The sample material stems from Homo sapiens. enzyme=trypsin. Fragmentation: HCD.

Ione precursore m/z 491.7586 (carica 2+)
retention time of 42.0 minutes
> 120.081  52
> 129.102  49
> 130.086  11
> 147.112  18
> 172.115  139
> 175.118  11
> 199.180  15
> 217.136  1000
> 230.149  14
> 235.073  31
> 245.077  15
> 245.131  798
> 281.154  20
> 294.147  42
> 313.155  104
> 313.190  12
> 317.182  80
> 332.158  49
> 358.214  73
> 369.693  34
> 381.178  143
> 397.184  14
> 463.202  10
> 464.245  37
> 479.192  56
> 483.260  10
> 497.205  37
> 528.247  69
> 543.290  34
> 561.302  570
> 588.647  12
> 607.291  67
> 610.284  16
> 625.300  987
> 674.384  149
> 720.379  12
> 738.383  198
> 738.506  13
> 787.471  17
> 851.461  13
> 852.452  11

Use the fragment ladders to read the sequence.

The 2+ precursor at m/z 491.7586 corresponds to a neutral mass of 981.503 Da.

y series, read from the C-terminus, starting from water plus a proton (19.018):
y1 147.112: +128.094 = K
y2 294.147: +147.035 = M(+15.99)
y3 381.178: +87.031 = S
y4 528.247: +147.069 = F
y5 625.300: +97.053 = P
y6 738.383: +113.083 = L/I
y7 851.461: +113.078 = L/I
The last y ion falls 131.05 short of MH+, which corresponds to M

We read the b series from the N-terminus, starting from a proton (1.007):
b2 245.131: +244.124 = a gap (could be F + P, or L/I + M, in either order)
b3 358.214: +113.083 = L/I

So the match is MLIPFSM[Oxidation]K, and its mass works out to 981.503 Da. Telling L from I takes more than these masses.

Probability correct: 0.99
Assigned peaks: 217.136 [a2+]; 625.300 [y5+]; 245.131 [b2+]; 561.302 [y5-CH4SO+]; 738.383 [y6+]; 674.384 [y6-CH4SO+]; 381.178 [y3+]; 313.155 [y5++]; 317.182 [y3-CH4SO+]; 358.214 [b3+]; 528.247 [y4+]; 607.291 [y5-H2O+]; 479.192 [internal PFSM[Oxidation]]; 120.081 [imm. F]; 129.102 [y1-H2O+]; 332.158 [internal PFS]; 294.147 [y2+]; 464.245 [y4-CH4SO+]; 369.693 [y6++]; 235.073 [internal SM[Oxidation]]; 281.154 [y5-CH4SO++]; 147.112 [y1+]; 787.471 [y7-CH4SO+]; 230.149 [y2-CH4SO+]; 851.461 [y7+]; 720.379 [y6-H2O+]; 130.086 [y1-NH3+]